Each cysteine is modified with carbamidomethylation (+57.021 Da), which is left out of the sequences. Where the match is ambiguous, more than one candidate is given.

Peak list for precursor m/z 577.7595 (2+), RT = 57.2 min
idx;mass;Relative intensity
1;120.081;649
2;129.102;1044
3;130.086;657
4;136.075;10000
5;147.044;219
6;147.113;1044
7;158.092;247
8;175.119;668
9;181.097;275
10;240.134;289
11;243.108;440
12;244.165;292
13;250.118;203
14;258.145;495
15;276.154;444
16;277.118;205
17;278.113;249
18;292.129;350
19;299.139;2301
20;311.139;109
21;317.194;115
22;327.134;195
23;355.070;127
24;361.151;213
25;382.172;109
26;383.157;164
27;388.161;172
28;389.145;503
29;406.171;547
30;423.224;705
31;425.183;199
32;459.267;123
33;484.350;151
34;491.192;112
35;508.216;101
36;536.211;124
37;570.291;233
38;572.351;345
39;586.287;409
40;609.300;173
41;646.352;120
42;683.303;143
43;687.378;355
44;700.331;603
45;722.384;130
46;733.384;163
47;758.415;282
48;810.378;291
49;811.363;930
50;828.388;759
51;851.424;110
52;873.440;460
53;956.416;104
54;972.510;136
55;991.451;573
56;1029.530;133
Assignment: YYQNYFEK (99%)
Modified residues: none
Chemical formula: C56H71N11O16
Error: -3.1 ppm
Matched intensity: 78%
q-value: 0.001
Measured neutral mass: 1153.504 Da
Identified fragments: y1 147.11; y2 276.15; y3 423.22; y4 586.29; y5 700.33; y6 828.39; y7 991.45; b2 327.13; y1-H2O 129.10; y1-NH3 130.09; y2-H2O 258.15; y5-NH3 683.30; y6-H2O 810.38; y6-NH3 811.36; a2 299.14; internal QN 243.11; internal NY-CO 250.12; internal FE 277.12; internal NY 278.11; internal YQ 292.13; internal YF 311.14; internal YQN 406.17; internal NYF 425.18; imm. F 120.08; imm. Y 136.08

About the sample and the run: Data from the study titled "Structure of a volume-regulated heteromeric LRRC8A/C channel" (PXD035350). Species listed for the study: Homo sapiens and Mus musculus. Digestion enzyme: trypsin. What were the spectra measured on? Orbitrap Exploris 480.